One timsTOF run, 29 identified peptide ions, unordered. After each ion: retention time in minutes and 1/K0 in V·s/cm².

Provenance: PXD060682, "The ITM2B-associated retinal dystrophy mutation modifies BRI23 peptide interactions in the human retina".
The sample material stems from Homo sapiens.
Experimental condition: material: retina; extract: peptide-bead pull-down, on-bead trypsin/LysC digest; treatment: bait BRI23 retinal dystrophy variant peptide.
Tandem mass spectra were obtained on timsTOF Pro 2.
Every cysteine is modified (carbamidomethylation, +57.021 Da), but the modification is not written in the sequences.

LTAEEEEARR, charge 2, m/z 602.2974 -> 1/K0 0.911, RT 7.0 min
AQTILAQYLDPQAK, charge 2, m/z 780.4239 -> 1/K0 1.045, RT 35.3 min
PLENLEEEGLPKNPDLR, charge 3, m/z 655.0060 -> 1/K0 0.951, RT 27.0 min
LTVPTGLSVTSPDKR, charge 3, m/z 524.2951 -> 1/K0 0.879, RT 25.1 min
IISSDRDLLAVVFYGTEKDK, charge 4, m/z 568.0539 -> 1/K0 0.905, RT 39.7 min
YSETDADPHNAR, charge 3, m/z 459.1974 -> 1/K0 0.776, RT 6.6 min
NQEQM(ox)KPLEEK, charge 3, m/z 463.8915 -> 1/K0 0.773, RT 9.1 min
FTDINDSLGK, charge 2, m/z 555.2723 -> 1/K0 0.889, RT 18.0 min
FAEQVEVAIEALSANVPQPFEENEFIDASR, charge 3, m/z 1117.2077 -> 1/K0 1.189, RT 42.4 min
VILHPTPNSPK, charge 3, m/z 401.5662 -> 1/K0 0.803, RT 10.8 min
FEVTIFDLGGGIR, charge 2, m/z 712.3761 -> 1/K0 0.995, RT 42.1 min
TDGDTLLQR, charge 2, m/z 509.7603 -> 1/K0 0.842, RT 14.1 min
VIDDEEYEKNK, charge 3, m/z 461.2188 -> 1/K0 0.776, RT 8.8 min
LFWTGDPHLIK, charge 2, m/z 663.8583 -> 1/K0 1.006, RT 32.6 min
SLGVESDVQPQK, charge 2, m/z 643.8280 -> 1/K0 0.937, RT 13.5 min
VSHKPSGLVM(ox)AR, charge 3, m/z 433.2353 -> 1/K0 0.773, RT 7.1 min
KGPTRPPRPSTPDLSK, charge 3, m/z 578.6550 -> 1/K0 0.872, RT 9.0 min
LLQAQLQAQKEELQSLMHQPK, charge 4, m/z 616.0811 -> 1/K0 0.882, RT 33.5 min
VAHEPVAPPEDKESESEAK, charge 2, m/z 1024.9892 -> 1/K0 1.192, RT 8.5 min
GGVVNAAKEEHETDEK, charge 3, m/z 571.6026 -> 1/K0 0.828, RT 6.6 min
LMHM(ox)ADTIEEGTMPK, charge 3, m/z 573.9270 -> 1/K0 0.857, RT 23.6 min
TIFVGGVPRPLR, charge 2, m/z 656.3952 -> 1/K0 1.004, RT 26.8 min
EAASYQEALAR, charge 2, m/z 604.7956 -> 1/K0 0.900, RT 15.2 min
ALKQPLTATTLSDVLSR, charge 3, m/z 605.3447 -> 1/K0 0.853, RT 33.8 min
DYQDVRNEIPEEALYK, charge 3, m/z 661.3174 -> 1/K0 0.871, RT 28.5 min
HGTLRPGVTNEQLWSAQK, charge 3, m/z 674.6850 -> 1/K0 0.875, RT 18.6 min
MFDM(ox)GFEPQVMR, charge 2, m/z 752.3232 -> 1/K0 1.004, RT 36.3 min
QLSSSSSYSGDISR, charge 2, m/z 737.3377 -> 1/K0 0.998, RT 12.6 min
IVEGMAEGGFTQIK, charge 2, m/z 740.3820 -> 1/K0 1.039, RT 26.4 min